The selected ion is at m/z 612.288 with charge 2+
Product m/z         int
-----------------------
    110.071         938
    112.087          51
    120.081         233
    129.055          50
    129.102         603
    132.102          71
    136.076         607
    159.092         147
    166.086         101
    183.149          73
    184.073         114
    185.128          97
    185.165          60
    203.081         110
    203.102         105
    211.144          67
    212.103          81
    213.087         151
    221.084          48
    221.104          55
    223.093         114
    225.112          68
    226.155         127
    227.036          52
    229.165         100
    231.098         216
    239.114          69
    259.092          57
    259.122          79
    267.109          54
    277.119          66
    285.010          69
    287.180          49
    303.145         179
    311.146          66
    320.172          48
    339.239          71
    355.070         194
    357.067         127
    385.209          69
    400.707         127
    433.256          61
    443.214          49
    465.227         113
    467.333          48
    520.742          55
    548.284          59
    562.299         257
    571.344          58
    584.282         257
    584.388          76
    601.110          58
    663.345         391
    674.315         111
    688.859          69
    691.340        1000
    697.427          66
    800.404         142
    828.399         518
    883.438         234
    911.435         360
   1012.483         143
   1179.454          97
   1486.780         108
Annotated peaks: 110.07 -> H immonium; 112.09 -> R-NH3 immonium; 120.08 -> F immonium; 136.08 -> Y immonium; 166.09 -> y1; 203.10 -> int. TE-CO; 213.09 -> int. TE-H2O; 221.10 -> int. HT-H2O; 231.10 -> int. TE; 239.11 -> int. HT; 259.09 -> int. EE; 267.11 -> int. EH; 277.12 -> y2-H2O; 303.15 -> b2-NH3; 320.17 -> b2; 433.26 -> b3; 465.23 -> b7^2+; 520.74 -> b8-H2O^2+; 562.30 -> b4; 663.35 -> a5; 674.32 -> b5-NH3; 691.34 -> b5; 800.40 -> a6; 828.40 -> b6; 911.44 -> b7-H2O
Candidate: RYLEEHTEF
Estimated confidence: 0.99
Formula: C55H78N14O18
Cleavages seen: 7 of 8
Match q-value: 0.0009
From protein: Maestro heat-like repeat-containing protein family member 2A (MROH2A, A6NES4)
Protein positions: 627-635
Taxon: Homo sapiens
Order taken from the database: R1-Y2

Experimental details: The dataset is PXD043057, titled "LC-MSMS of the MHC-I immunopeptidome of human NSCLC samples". The sample was obtained from Homo sapiens. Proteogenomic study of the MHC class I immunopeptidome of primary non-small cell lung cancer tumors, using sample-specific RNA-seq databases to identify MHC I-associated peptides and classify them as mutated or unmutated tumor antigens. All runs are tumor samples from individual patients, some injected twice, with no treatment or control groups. Experimental condition: material: lung tumor tissue; clinical group: non-small cell lung carcinoma; extract: MHC class I immunoprecipitation (W6/32), eluted peptides. Prep note: protease digestion skipped. Measurements were performed with orbitrap as the instrument.